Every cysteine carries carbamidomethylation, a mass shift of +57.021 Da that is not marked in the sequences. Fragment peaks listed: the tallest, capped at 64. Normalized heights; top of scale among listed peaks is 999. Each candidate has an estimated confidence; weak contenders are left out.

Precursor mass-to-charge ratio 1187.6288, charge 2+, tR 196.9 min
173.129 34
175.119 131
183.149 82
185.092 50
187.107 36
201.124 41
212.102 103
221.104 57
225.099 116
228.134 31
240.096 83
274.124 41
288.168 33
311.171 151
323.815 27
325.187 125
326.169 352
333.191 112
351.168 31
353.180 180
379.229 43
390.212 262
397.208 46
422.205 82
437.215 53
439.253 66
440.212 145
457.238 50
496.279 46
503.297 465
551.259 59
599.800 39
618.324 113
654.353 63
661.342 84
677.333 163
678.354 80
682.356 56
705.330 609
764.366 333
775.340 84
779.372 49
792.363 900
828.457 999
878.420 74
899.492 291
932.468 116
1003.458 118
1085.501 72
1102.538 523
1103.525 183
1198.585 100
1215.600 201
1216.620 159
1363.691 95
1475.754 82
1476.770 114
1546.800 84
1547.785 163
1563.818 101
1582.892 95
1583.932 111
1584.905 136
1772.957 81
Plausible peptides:
1) (-17.03)-QQLSQHSPNVLFLAPIDLGWK (99%)
PTMs: cyclisation to pyroglutamate on the N-terminus; Chemical formula: C111H168N28O30; Precursor mass error: -2.1 ppm; Cleavages seen: 14 of 20; Protein: Transforming growth factor-beta-induced protein ig-h3 (A0A3Q0KT37); Position in protein: 540-560; Observed mass: 2373.243 Da
Explained peaks:
173.129 34 LS-CO internal
175.119 131 unassigned
183.149 82 unassigned
185.092 50 SP internal
187.107 36 unassigned
201.124 41 LS internal
212.102 103 a2
221.104 57 unassigned
225.099 116 HS internal
228.134 31 unassigned
240.096 83 b2
274.124 41 unassigned
288.168 33 unassigned
311.171 151 PNV internal
323.815 27 unassigned
325.187 125 a3
326.169 352 PID internal
333.191 112 y2
351.168 31 unassigned
353.180 180 b3
379.229 43 unassigned
390.212 262 y3
397.208 46 APID internal
422.205 82 b4-H2O
437.215 53 unassigned
439.253 66 PIDL internal
440.212 145 b4
457.238 50 QLSQ internal
496.279 46 unassigned
503.297 465 y4
551.259 59 unassigned
599.800 39 b11-NH3++
618.324 113 y5
654.353 63 unassigned
661.342 84 unassigned
677.333 163 a6
678.354 80 unassigned
682.356 56 PIDLGW internal
705.330 609 b6
764.366 333 a7
775.340 84 b7-NH3
779.372 49 unassigned
792.363 900 b7
828.457 999 y7
878.420 74 unassigned
899.492 291 y8
932.468 116 unassigned
1003.458 118 b9
1085.501 72 b10-NH3
1102.538 523 b10
1103.525 183 unassigned
1198.585 100 b11-NH3
1215.600 201 b11
1216.620 159 unassigned
1363.691 95 unassigned
1475.754 82 b13
1476.770 114 b13 isotope
1546.800 84 b14
1547.785 163 unassigned
1563.818 101 unassigned
1582.892 95 y14
1583.932 111 unassigned
1584.905 136 unassigned
1772.957 81 unassigned

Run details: The sample derives from Schistosoma mansoni. The sample: material: male posterior third (back end); time: adult, 45 days after mouse infection; sex: male. The proteins underwent trypsin digestion.